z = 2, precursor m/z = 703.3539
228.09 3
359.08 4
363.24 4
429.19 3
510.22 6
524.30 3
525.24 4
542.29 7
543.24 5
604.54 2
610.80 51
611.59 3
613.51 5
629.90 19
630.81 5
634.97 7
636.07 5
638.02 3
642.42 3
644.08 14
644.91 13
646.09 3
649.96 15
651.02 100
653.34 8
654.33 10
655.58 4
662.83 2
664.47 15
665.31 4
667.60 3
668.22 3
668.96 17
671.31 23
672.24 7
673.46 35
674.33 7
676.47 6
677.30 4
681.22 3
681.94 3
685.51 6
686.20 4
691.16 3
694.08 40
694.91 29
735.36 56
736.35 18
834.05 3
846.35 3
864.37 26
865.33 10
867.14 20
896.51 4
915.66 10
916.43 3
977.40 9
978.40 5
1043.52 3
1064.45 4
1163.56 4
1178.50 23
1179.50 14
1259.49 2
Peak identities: 228.09 is b2; 363.24 is y3; 429.19 is b4; 510.22 is y4; 524.30 is b5-H2O; 525.24 is b5-NH3; 542.29 is b5; 653.34 is b6-H2O; 671.31 is b6; 672.24 is b6 M+1; 694.08 is precursor-H2O²⁺; 735.36 is y7; 736.35 is y7 M+1; 846.35 is y8-H2O; 864.37 is y8; 865.33 is y8 M+1; 896.51 is b9; 977.40 is y9; 978.40 is y9 M+1; 1043.52 is b10; 1064.45 is y10; 1178.50 is y11; 1179.50 is y11 M+1; 1259.49 is b12
Call: VQNSLEPGAFSEK
Confidence: 0.99
Formula: C61H96N16O22
Calculated mass: 1404.6885 Da
Matched intensity: 38%
Residues whose order the peaks leave open: V1-Q2, P7-A9, S11-E12

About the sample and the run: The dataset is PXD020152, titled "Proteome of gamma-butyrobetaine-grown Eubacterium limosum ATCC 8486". Sample from Eubacterium limosum. Sample conditions: strain: ATCC 8486; genome: CP019962.1; material: cells; treatment: gamma-butyrobetaine as growth substrate; dose: 50 mM; medium: defined anaerobic low salt medium. Protease used: trypsin. MS instrument: Orbitrap Fusion. MS2 resolution: low (0.5 m/z tolerance).